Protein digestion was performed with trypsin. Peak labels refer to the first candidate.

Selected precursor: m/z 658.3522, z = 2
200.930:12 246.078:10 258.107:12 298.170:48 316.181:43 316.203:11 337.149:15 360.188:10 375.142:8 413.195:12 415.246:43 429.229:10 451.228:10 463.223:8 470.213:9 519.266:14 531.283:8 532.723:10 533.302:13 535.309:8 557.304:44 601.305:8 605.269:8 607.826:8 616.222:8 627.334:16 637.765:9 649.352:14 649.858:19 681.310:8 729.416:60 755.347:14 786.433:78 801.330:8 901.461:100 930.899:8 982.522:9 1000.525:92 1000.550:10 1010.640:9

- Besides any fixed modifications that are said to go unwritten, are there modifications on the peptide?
  No modification to report.

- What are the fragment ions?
  y5 (519.266), y7 +PI (729.416), y8 +G (786.433), y9 +D (901.461), y9 2+ (451.228), y10 +V (1000.525), y11 2+ +I (557.304), y12 2+ +T (607.826), b3 +TTI (316.181), b4 +V (415.246), y10-H2O (982.522), b3-H2O (298.170), p-H2O 2+ (649.352), p-NH3 2+ (649.858), internal-TIVD (429.229)

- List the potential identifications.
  {"TTIVDGPISGEVK": "99%"}

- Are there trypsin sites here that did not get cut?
  No site was missed.

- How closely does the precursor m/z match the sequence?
  Theoretical m/z 658.3588; mass error -10.1 ppm.

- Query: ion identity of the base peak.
  Peak at m/z 901.461, assigned y9: the last 9 residues (DGPISGEVK), charge 1+.

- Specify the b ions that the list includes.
  b3 and b4.